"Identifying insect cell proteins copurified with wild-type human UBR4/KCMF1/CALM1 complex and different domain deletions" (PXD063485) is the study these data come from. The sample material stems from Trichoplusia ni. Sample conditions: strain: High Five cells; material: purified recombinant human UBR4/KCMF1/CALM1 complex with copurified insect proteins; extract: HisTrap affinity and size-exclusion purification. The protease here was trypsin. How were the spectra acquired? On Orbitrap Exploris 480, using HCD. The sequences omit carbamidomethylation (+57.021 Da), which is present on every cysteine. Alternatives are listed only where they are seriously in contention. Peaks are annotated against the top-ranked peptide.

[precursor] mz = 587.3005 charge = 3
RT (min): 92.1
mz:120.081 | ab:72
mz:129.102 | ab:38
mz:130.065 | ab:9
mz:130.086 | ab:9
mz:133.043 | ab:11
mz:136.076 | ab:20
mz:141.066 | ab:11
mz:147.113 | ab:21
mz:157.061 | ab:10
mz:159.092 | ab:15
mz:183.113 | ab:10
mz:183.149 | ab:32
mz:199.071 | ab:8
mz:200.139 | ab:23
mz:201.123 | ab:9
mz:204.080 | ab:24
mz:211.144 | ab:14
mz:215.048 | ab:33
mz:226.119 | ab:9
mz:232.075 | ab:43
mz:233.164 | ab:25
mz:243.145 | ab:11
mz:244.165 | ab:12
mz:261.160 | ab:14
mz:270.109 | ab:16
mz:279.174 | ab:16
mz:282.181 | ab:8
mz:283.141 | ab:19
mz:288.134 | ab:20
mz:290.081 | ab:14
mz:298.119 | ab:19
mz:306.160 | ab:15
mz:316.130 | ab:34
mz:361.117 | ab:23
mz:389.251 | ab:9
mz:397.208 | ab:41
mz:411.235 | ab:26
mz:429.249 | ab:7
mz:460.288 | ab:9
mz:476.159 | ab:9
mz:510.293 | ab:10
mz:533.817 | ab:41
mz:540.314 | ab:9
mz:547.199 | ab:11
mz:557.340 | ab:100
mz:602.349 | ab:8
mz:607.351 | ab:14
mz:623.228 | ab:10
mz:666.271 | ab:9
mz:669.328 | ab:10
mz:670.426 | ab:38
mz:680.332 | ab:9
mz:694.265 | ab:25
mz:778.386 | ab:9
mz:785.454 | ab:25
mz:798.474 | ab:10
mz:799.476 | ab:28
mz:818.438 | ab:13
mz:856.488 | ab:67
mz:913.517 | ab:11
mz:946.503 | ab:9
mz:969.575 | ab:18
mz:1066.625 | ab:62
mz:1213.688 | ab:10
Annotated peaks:
m/z 147.113: y1 +K
m/z 389.251: y3 +NK
m/z 460.288: y4 +A
m/z 557.340: y5 +P
m/z 279.174: y5++
m/z 670.426: y6 +L
m/z 785.454: y7 +D
m/z 856.488: y8 +A
m/z 969.575: y9 +L
m/z 1066.625: y10 +P
m/z 533.817: y10++
m/z 1213.688: y11 +F
m/z 607.351: y11++
m/z 232.075: b2 +AC
m/z 361.117: b3 +E
m/z 547.199: b4 +W
m/z 694.265: b5 +F
m/z 129.102: y1-H2O
m/z 130.086: y1-NH3
m/z 540.314: y5-NH3
m/z 204.080: a2
m/z 666.271: a5
m/z 183.149: PL-CO internal
m/z 211.144: PL internal
m/z 243.145: NK internal
m/z 282.181: PLA internal
m/z 283.141: PAN internal
m/z 288.134: EW-CO internal
m/z 290.081: CE internal
m/z 298.119: EW-H2O internal
m/z 316.130: EW internal
m/z 397.208: PLAD internal
m/z 411.235: PANK internal
m/z 429.249: FPLA internal
m/z 476.159: CEW internal
m/z 510.293: PLADL internal
m/z 623.228: CEWF internal
m/z 120.081: F immonium
m/z 133.043: C(cam) immonium
m/z 159.092: W immonium
Proposed sequence: ACEWFPLADLPANKK
Reliability: 99%
Formula: C81H122N20O22S; Precursor error: +1.9 ppm; Intensity explained: 75%; Bond coverage: 12 of 14; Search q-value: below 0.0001; Source protein: m7GpppN-mRNA hydrolase (LOC113493800, A0A7E5VH31); Organism: Trichoplusia ni